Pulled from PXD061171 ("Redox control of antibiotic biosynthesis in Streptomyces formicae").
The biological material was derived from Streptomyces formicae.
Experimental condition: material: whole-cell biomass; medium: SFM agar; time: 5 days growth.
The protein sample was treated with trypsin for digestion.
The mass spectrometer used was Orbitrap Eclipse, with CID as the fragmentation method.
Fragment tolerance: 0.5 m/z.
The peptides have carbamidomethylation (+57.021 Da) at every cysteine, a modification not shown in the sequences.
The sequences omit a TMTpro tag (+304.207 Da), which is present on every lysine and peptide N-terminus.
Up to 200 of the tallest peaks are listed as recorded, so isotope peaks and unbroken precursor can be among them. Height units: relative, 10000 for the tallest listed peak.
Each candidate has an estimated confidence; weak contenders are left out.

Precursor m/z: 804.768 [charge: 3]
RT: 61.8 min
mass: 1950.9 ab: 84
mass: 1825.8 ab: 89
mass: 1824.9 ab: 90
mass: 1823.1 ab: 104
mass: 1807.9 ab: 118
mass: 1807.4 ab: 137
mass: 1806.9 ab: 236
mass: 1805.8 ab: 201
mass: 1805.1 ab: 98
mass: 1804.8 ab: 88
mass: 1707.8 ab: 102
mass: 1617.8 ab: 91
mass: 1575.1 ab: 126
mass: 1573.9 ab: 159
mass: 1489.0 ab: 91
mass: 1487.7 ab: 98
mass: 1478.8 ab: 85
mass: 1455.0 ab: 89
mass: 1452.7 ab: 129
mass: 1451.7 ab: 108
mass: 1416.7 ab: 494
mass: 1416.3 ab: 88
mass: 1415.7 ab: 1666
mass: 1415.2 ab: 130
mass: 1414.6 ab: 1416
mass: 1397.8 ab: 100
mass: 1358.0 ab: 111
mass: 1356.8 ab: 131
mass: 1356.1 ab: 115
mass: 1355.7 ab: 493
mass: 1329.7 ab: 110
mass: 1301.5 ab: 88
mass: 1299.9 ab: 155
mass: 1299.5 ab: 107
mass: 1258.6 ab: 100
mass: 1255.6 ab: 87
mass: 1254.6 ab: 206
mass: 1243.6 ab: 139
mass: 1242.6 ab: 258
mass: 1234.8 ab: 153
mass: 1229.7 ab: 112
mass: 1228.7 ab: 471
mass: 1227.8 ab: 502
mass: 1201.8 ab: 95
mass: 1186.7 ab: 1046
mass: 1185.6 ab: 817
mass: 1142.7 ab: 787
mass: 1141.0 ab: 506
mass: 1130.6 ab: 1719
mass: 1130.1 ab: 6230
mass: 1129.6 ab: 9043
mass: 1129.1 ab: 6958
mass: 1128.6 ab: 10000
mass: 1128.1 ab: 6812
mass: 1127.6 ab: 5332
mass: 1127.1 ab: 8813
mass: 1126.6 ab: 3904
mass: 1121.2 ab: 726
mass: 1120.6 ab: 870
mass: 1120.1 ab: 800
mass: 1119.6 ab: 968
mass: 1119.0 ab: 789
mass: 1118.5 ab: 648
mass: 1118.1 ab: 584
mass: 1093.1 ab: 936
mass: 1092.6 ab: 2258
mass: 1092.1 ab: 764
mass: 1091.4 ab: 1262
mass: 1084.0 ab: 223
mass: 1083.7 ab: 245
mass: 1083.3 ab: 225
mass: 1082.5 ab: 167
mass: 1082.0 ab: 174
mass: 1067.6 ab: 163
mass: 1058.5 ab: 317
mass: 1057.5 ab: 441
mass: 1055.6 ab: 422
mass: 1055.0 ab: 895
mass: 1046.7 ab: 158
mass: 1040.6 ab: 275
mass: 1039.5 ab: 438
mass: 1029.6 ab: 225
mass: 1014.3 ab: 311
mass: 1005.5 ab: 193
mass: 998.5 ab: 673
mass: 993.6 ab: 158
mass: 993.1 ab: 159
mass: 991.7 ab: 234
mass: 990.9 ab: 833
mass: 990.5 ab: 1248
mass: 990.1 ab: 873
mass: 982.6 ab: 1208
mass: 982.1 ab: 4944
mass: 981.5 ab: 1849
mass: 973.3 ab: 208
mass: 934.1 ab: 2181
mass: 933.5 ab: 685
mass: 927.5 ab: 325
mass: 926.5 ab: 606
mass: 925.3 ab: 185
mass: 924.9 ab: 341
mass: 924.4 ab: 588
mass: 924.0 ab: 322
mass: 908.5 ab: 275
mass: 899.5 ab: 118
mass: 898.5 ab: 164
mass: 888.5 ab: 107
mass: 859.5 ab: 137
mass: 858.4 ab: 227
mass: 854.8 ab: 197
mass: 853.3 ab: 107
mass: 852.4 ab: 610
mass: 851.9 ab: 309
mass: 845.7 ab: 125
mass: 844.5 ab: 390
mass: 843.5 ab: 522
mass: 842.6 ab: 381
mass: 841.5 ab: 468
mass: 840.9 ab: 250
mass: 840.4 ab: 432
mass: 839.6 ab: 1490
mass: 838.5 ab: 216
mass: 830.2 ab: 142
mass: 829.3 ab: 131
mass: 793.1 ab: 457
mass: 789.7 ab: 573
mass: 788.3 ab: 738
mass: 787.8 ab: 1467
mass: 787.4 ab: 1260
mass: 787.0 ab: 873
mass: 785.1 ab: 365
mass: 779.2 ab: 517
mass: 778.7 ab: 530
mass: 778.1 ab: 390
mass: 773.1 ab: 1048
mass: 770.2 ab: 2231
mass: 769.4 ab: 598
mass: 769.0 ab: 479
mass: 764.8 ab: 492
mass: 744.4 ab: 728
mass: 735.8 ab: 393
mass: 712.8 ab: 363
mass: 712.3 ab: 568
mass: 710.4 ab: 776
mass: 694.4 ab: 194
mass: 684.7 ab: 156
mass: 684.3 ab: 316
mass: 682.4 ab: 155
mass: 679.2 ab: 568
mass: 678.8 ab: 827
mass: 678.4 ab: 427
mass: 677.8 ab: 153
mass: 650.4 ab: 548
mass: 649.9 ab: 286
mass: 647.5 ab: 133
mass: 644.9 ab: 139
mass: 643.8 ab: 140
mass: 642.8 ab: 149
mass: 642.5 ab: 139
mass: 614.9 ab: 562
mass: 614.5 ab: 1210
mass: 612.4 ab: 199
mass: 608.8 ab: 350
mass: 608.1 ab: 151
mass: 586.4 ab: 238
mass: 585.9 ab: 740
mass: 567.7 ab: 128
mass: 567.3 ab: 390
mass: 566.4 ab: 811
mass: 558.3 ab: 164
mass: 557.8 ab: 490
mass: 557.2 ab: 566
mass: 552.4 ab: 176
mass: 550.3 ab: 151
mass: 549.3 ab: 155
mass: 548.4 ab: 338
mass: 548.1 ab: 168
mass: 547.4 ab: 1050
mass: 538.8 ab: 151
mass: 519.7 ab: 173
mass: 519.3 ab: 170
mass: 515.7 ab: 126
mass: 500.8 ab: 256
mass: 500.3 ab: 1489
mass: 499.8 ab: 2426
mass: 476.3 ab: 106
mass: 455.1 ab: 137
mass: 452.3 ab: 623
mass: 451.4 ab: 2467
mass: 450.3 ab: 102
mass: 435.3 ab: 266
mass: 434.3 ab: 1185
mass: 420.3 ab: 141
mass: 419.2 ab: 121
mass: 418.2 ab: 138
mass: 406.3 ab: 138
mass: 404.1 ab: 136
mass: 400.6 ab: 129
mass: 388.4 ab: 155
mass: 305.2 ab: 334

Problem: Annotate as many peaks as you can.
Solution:
y1 451.4
y2 566.4
y3 998.5
y3++ 499.8
y6 1227.8
y6++ 614.5
y7++ 649.9
y8 1355.7
y8++ 678.8
y10++ 787.8
y12++ 933.5
y13++ 990.1
b1 434.3
b2 547.4
b3 710.4
b4 839.6
b5 926.5
b6 1057.5
b8 1185.6
b9 1242.6
b11 1414.6
b12++ 924.0
b5-H2O 908.5
b6-H2O 1039.5
b1 isotope 435.3
y1 isotope 452.3
y2 isotope 567.3
b4 isotope 840.4
b5 isotope 927.5
b6-H2O isotope 1040.6
b6 isotope 1058.5
y6 isotope 1228.7
b9 isotope 1243.6

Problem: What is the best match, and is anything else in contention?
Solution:
* EIYESMGAGGDKDK (confidence 99%)

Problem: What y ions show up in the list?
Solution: y1, y2, y3, y6, y7, y8, y10, y12 and y13.